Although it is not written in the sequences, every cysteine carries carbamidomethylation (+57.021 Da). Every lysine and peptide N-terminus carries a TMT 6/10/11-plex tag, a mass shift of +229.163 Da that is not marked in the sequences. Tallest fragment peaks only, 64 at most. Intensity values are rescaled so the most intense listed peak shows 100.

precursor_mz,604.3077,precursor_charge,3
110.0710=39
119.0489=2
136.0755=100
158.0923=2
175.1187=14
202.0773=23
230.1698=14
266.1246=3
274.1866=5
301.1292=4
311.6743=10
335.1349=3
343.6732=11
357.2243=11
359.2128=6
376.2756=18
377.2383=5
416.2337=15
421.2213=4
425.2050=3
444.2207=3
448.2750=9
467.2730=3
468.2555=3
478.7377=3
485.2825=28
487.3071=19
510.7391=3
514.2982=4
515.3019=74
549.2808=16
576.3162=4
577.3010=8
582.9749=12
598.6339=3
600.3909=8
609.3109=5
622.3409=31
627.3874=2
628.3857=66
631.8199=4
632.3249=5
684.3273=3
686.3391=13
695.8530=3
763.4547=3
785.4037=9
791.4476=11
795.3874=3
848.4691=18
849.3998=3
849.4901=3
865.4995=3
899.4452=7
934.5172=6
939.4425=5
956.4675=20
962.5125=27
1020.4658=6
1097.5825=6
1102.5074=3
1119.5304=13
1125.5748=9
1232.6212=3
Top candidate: unassigned
Precursor neutral mass: 1809.901 Da

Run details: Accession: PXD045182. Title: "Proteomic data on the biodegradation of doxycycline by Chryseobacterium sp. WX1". The sample was prepared from Chryseobacterium sp. P567. Sample details: strain: WX1; material: cells; time: 24 h; medium: doxycycline degradation medium. Proteins were cut into peptides with trypsin. MS2 spectra: HCD, acquired on Orbitrap Exploris 480.